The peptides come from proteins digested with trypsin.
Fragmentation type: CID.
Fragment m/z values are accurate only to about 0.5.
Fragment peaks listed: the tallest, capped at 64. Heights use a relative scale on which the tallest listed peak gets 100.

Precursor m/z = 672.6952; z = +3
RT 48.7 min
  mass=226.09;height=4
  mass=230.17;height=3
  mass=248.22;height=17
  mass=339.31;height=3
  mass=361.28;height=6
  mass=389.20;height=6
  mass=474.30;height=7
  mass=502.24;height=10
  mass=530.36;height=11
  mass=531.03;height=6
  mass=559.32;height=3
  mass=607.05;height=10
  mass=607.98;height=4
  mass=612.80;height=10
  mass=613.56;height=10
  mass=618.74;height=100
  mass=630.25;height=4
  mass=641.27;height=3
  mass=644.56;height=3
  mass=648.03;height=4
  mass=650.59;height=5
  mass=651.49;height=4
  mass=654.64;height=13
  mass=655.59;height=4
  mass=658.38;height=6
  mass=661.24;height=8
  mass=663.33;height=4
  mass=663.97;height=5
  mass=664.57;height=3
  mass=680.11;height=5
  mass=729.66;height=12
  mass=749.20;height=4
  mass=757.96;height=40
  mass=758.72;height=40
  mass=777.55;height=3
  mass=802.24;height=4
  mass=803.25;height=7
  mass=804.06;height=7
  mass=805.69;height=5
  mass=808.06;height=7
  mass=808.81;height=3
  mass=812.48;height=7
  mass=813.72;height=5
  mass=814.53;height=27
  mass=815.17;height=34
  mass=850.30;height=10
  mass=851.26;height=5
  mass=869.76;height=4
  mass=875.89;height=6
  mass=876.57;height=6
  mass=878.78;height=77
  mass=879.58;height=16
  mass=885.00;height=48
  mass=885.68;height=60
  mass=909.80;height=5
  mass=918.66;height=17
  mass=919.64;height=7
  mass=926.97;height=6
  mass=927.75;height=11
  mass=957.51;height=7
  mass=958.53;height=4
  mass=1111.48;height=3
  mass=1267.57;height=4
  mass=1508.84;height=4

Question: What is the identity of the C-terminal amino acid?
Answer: That is lysine (K).

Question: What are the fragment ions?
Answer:
* 248.22 = y2 +TK
* 777.55 = y7
* 530.36 = y10^2+ +GPK
* 680.11 = y13^2+ +GIE
* 729.66 = y14^2+ +V
* 757.96 = y15^2+ +G
* 814.53 = y16^2+ +I
* 850.30 = y17^2+ +A
* 878.78 = y18^2+ +G
* 618.74 = y19^3+ +P
* 389.20 = b4
* 502.24 = b5 +I
* 658.38 = b7 +GV
* 957.51 = b10 +GIE
* 1111.48 = b12 +GP
* 885.00 = b18^2+
* 230.17 = y2-H2O
* 474.30 = a5
* 612.80 = y19-NH3^3+ or y19-H2O^3+
* 958.53 = b10 isotope

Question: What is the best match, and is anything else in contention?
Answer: YPGAIGVGIEGPKEATIDTK [very strong]